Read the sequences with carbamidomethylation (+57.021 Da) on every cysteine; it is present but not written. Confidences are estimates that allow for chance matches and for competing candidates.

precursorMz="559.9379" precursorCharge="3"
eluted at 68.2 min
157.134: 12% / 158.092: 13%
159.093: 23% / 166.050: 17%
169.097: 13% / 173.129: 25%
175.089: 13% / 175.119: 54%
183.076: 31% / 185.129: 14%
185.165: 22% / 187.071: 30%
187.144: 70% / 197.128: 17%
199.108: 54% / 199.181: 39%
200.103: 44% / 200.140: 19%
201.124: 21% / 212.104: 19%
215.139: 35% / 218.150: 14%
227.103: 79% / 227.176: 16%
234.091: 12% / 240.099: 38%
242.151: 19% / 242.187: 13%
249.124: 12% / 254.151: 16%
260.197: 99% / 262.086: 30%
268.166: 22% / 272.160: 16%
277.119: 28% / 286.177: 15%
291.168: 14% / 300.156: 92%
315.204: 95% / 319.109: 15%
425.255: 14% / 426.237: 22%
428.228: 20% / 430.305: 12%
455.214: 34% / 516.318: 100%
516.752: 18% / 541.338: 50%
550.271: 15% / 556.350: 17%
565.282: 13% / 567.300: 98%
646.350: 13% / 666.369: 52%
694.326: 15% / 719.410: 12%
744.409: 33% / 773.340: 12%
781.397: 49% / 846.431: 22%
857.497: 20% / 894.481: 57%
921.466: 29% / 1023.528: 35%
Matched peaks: 291.168 -> y3 +SGK; 428.228 -> y4 +H; 565.282 -> y5 +H; 694.326 -> y6 +E; 921.466 -> y8 +NI; 240.099 -> b2 +[Gln->pyro-Glu]-QQ; 516.752 -> y9-NH3++; 212.104 -> a2
Top hit: [Gln->pyro-Glu]-QQFELQNIEHHSGK, 90%
Formula: C73H108N22O24; Monoisotopic mass: 1676.7907 Da; Error: +0.7 ppm; Backbone bonds with an ion: 6 of 13; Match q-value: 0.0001; Source protein: Uncharacterized protein (A0A8R2R7P3); Species: Bombyx mori; Neutral mass: 1676.792 Da; Stretches of unproven order: Q1-Q2, F3-Q6, N7-I8, S12-K14

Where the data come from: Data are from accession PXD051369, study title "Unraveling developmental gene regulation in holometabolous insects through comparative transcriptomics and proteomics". The biological source of the sample is Bombyx mori. Conditions of this sample: material: whole animal; time: egg, freshly laid (white); stage: egg. Digestion protease: trypsin. Instrument: Orbitrap Exploris 480 (fragmentation by HCD).